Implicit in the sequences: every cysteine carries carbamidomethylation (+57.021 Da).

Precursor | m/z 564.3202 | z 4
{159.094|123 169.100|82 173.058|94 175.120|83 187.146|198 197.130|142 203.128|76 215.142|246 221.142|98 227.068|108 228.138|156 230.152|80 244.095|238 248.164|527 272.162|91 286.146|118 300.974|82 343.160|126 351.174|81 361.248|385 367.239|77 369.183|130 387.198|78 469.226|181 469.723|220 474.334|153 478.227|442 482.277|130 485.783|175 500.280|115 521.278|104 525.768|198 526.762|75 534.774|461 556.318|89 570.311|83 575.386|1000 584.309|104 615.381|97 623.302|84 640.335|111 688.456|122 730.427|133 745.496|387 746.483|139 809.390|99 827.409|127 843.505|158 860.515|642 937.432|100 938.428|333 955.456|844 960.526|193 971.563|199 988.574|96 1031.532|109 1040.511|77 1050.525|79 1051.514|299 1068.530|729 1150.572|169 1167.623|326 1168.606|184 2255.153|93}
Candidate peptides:
* QLNHFWEIVVQDGITLITK, very high
PTMs: none
Formula: C105H164N26O29
Monoisotopic mass: 2253.2158 Da
Bonds covered: 12 of 18
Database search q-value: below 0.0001
From protein: X-ray repair cross-complementing protein 5 (XRCC5, P13010)
Residues: 670-688
Taxon: Homo sapiens
Measured neutral mass: 2253.252 Da
Marked peaks:
{159.094|123(imm. W) 169.100|82(?) 173.058|94(DG internal) 175.120|83(?) 187.146|198(IT-CO internal) 197.130|142(IT-H2O internal) 203.128|76(?) 215.142|246(IT internal) 221.142|98(?) 227.068|108(?) 228.138|156(LN internal) 230.152|80(y2-H2O) 244.095|238(QD internal) 248.164|527(y2) 272.162|91(GIT internal) 286.146|118(?) 300.974|82(?) 343.160|126(?) 351.174|81(?) 361.248|385(y3) 367.239|77(?) 369.183|130(?) 387.198|78(?) 469.226|181(b7-H2O²⁺) 469.723|220(b7-NH3²⁺) 474.334|153(y4) 478.227|442(b7²⁺) 482.277|130(?) 485.783|175(y9-H2O²⁺) 500.280|115(?) 521.278|104(?) 525.768|198(b8-H2O²⁺) 526.762|75(?) 534.774|461(b8²⁺) 556.318|89(?) 570.311|83(?) 575.386|1000(y5) 584.309|104(b9²⁺) 615.381|97(?) 623.302|84(b5-NH3) 640.335|111(b5) 688.456|122(y6) 730.427|133(?) 745.496|387(y7) 746.483|139(?) 809.390|99(b6-NH3) 827.409|127(?) 843.505|158(y8-NH3) 860.515|642(y8) 937.432|100(b7-H2O) 938.428|333(b7-NH3) 955.456|844(b7) 960.526|193(?) 971.563|199(y9-NH3) 988.574|96(y9) 1031.532|109(?) 1040.511|77(?) 1050.525|79(b8-H2O) 1051.514|299(b8-NH3) 1068.530|729(b8) 1150.572|169(b9-NH3) 1167.623|326(b9) 1168.606|184(?) 2255.153|93(?)}

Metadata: Sample species: Homo sapiens. Sample details: strain: HK-2; material: cells. Protease for the digest: trypsin. The mass spectrometer used was Q Exactive, with HCD as the fragmentation method.